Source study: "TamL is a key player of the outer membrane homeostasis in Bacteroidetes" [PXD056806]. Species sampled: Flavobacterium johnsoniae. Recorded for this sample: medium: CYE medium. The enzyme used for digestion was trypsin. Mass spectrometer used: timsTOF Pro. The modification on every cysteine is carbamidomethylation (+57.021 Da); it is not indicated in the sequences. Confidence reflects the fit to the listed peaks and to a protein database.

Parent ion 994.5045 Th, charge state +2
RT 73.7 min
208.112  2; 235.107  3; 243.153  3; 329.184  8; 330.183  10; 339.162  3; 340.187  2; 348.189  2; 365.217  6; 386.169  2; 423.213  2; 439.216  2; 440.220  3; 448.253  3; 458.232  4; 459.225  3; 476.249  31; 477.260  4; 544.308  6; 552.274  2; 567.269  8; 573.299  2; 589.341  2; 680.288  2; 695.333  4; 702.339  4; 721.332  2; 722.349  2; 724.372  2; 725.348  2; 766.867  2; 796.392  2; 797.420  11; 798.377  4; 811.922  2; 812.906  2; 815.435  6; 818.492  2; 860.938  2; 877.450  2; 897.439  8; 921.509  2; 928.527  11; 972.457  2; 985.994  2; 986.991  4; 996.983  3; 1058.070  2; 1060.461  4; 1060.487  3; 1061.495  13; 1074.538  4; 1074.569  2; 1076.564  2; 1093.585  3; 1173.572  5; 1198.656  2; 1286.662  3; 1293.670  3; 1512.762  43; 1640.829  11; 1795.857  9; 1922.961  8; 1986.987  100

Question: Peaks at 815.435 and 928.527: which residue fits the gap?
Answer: The gap is 113.092, which matches leucine or isoleucine (L/I), residue mass 113.084.

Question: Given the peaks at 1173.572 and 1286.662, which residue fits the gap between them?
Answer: For a gap of 113.090, the match is leucine or isoleucine (L/I), with residue mass 113.084.

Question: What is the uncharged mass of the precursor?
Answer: In daltons, 1986.994, from (m/z − 1.00728) × 2.

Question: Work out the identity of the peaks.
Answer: y3 +EYK (439.216) | y5 +GA (567.269) | y6 +Q (695.333) | y7 +T (796.392) | y8 +T (897.439) | y9 +Y (1060.487) | y10 +L (1173.572) | y11 +L (1286.662) | y13 +PE (1512.762) | y14 +Q (1640.829) | y15^2+ +I (877.450) | b2 +FS (235.107) | b3 +I (348.189) | b4 +Q (476.249) | b5 +P (573.299) | b6 +E (702.339) | b7 +L (815.435) | b8 +L (928.527) | b11 +YTT (1293.670) | y8-18^2+ (440.220) | y14-18^2+ (811.922) | b3-18 (330.183) | b4-18 (458.232) | b4-17 (459.225) | b7-18 (797.420) | b9-17 (1074.538) | a4 (448.253) | prec-17^2+ (985.994) | internal-SIQ (329.184) | internal-PEL (340.187) | internal-QGAE (386.169)

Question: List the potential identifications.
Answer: FSIQPELLYTTQGAEYK - 0.99

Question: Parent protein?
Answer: Outer membrane protein beta-barrel domain-containing protein (BKM63_02010, A0A1J7CR09), residues 69 to 85.